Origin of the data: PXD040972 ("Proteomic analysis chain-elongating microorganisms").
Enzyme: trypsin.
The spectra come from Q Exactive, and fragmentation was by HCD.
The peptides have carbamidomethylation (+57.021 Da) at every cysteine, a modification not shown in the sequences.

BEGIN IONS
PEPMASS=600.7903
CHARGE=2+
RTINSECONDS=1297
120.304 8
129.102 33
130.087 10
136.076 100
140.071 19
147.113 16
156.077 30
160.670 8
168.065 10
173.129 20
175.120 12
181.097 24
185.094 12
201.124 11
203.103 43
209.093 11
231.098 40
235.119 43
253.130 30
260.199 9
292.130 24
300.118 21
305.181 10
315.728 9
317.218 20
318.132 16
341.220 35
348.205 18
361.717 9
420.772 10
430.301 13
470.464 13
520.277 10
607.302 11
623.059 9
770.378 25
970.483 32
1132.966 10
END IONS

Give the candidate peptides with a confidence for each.
TESLYSSGAASK
Certainty: 99%

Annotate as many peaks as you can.
129.102,y1-18
130.087,y1-17
136.076,imm. Y
147.113,y1
173.129,internal-SL-28
201.124,internal-SL
203.103,a2
231.098,b2
300.118,b3-18
305.181,y3
318.132,b3
520.277,y6
607.302,y7
770.378,y8
970.483,y10